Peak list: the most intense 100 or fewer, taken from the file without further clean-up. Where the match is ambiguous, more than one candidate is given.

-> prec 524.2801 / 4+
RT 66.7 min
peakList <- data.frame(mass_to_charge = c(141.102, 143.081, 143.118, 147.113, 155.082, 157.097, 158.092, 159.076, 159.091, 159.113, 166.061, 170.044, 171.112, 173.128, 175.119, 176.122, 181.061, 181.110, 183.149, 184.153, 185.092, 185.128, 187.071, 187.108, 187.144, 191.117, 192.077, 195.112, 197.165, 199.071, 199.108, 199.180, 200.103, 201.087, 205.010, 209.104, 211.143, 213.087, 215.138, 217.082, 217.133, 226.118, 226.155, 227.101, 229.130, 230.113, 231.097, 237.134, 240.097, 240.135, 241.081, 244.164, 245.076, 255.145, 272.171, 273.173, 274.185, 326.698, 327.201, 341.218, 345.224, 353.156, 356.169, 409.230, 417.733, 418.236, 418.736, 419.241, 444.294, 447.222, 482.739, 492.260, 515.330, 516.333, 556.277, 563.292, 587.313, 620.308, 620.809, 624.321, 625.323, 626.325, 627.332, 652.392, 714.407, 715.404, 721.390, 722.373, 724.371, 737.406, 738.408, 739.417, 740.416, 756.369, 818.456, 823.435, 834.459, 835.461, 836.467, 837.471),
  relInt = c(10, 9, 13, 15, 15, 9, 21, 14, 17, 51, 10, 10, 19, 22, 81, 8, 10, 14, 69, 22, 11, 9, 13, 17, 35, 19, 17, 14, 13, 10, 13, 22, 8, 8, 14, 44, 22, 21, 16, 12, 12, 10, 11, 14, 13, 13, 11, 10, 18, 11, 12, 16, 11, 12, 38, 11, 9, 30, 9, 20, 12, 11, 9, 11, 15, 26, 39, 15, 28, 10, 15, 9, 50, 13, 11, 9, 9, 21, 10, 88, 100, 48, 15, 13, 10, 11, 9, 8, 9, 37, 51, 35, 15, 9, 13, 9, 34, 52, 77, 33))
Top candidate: KLLETEEQAAFPLGGTHPR - 90%
Elemental formula: C93H148N26O29; Theoretical neutral mass: 2093.0906 Da; Mass error: +0.4 ppm; Share of listed intensity explained: 18%; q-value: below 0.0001; Order taken from the database: L2-E6, E7-F11, G14-T16
Fragment matches: 175.119 -> y(1) +R; 272.171 -> y(2) +P; 409.230 -> y(3) +H; 624.321 -> y(6) +GGT; 737.406 -> y(7) +L; 834.459 -> y(8) +P; 417.733 -> y(8)^2+; 492.260 -> y(18)^4+; 714.407 -> b(6); 158.092 -> y(1)-NH3; 255.145 -> y(2)-NH3; 176.122 -> y(1) M+1; 273.173 -> y(2) M+1

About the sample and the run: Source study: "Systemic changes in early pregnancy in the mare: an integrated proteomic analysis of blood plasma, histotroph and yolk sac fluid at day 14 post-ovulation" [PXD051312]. The sample derives from Equus caballus. Enzyme used for proteolysis: trypsin. Ion dissociation was performed by HCD.